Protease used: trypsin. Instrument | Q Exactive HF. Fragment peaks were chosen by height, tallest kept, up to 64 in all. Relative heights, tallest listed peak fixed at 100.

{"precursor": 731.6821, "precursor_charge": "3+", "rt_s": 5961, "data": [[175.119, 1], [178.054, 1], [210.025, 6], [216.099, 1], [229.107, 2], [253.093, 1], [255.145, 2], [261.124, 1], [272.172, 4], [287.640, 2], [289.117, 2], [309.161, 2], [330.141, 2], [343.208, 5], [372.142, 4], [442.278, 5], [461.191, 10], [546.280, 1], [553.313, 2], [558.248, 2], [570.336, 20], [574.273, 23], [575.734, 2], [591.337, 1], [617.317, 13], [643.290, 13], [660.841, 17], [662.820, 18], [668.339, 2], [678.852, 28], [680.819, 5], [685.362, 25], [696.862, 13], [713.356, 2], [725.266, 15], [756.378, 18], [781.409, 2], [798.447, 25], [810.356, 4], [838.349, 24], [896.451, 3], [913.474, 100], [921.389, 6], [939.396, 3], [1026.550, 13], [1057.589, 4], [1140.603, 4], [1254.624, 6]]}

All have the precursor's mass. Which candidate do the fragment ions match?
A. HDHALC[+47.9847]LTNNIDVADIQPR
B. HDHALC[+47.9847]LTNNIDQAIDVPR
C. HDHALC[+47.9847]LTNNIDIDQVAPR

Answer: C (HDHALC[+47.9847]LTNNIDIDQVAPR). Matched b and y ions per candidate: 14 for A, 14 for B and 17 for C.

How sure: 90%
Annotated peaks: 175.119 -> y1, 216.099 -> internal TN, 253.093 -> b2, 255.145 -> y2-NH3, 272.172 -> y2, 287.640 -> b5^2, 330.141 -> internal TNN, 343.208 -> y3, 372.142 -> b3-H2O, 442.278 -> y4, 461.191 -> b4, 546.280 -> a5, 553.313 -> y5-NH3, 570.336 -> y5, 574.273 -> b5, 575.734 -> b10-NH3^2, 668.339 -> y6-NH3, 685.362 -> y6, 725.266 -> b6, 798.447 -> y7, 810.356 -> a7, 838.349 -> b7, 896.451 -> y8-NH3, 913.474 -> y8, 921.389 -> b8-H2O, 939.396 -> b8, 1026.550 -> y9, 1140.603 -> y10